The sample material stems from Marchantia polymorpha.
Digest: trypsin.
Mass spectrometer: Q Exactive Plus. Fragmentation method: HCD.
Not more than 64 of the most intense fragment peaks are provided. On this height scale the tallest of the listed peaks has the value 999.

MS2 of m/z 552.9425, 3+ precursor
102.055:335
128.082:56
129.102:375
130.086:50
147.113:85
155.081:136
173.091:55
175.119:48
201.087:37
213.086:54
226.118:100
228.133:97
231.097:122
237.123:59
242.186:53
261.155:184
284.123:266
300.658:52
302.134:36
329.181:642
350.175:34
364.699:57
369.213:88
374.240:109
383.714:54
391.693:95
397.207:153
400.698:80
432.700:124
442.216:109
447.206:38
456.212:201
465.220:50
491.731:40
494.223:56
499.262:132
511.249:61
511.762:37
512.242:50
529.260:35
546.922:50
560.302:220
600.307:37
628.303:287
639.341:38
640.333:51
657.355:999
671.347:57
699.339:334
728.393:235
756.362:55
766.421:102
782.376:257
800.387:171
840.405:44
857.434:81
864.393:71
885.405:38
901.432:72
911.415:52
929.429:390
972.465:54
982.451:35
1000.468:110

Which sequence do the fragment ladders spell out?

Precursor neutral mass is 1655.806 Da (m/z 552.9425, charge state 3+).

In the y series, reading runs from the C-terminus and begins at water plus a proton (19.018):
y1 147.113: +128.095 = K
y2 261.155: +114.042 = N
y3 374.240: +113.085 = L/I
y 560.302: +186.062 = a gap, perhaps W, or A + D, or E + G
y 657.355: +97.053 = P
y 728.393: +71.038 = A
y 857.434: +129.041 = E
Gap from the last y ion to MH+: 799.38 = an unresolved gap

The b ions, taken from the N-terminus, build up from a proton (1.007):
b 499.262: +498.255 = an unresolved gap
b 628.303: +129.041 = E
b 699.339: +71.036 = A
b 800.387: +101.048 = T
b 929.429: +129.042 = E
b 1000.468: +71.039 = A

So far the sequence reads (498.255 Da)EATEAP(186.062 Da)LNK, with masses in place of the unread parts. L = Leu or Ile.

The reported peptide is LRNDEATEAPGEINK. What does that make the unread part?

Gap 498.255 -> LRND (498.255)
Gap 186.062 -> GE (186.064)
Total: 1655.811 Da calculated, 1655.806 Da from the precursor.

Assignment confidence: 99%
Marked peaks: y1 at 147.113, y2 at 261.155, y3 at 374.240, y5 at 560.302, y6 at 657.355, y6++ at 329.181, y7 at 728.393, y7++ at 364.699, y8 at 857.434, b4 at 499.262, b5 at 628.303, b6 at 699.339, b6++ at 350.175, b7 at 800.387, b7++ at 400.698, b8 at 929.429, b8++ at 465.220, b9 at 1000.468, y1-H2O at 129.102, y1-NH3 at 130.086, y6-H2O at 639.341, y6-NH3 at 640.333, y8-NH3 at 840.405, b7-H2O at 782.376, b7-H2O++ at 391.693, b8-H2O at 911.415, b8-H2O++ at 456.212, b9-H2O at 982.451, b9-H2O++ at 491.731, a5 at 600.307, a6 at 671.347, a8 at 901.432, internal PG at 155.081, internal AT at 173.091, internal EA at 201.087, internal TE-H2O at 213.086, internal APG at 226.118, internal IN at 228.133, internal TE at 231.097, internal PGE at 284.123, internal EAT at 302.134, internal PGEI at 397.207, internal PGEIN at 511.249, immonium E at 102.055